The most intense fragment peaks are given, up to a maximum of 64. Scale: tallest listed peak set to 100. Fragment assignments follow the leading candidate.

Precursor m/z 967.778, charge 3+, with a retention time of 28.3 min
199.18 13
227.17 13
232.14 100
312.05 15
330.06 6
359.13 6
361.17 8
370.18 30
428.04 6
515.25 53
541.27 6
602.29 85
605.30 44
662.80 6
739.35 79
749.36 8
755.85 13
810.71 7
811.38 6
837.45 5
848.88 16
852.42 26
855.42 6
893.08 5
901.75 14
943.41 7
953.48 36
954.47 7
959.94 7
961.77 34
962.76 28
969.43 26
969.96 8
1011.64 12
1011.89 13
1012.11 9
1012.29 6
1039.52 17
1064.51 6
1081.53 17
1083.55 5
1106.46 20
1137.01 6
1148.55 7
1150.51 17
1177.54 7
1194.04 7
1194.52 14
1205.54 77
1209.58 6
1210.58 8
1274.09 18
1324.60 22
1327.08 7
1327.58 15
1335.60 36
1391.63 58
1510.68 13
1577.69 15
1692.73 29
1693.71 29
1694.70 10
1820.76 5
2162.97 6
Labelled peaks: 232.14 y2, 602.29 y6, 739.35 y7, 1205.54 b10, 1391.63 b11, 515.25 y5, 605.30 y12(2+), 953.48 y9, 1335.60 b23(2+), 961.77 prec-18(3+), 370.18 y7(2+), 1692.73 b13, 852.42 y8, 1324.60 y13, 1106.46 b9, 1150.51 b19(2+), 1081.53 y10, 848.88 y15(2+), 1577.69 b12, 1327.58 b23-17(2+) isotope, 1510.68 y14, 755.85 y14(2+), 361.17 y7-18(2+), 1210.58 y12 isotope, 1327.08 b23-17(2+), 1194.04 b20(2+), 943.41 b8, 1177.54 a10, 662.80 y13(2+), 1209.58 y12, 2162.97 b18, 1064.51 y10-17, 359.13 int(WDG), 541.27 y10(2+), 1820.76 b15
Interpretation: (fo)-NLTDADREYVWWDGAQTLHSPADGR (50%)
Observed mass: 2900.312 Da

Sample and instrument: Sample organism: Caulobacter vibrioides NA1000. The sample: strain: NA1000; material: cells; genotype: wild type; time: exponential phase; medium: PYE; extract: SCX fraction, IMAC phosphopeptide enrichment. Protease: trypsin. Instrument: Q Exactive; fragmentation: HCD.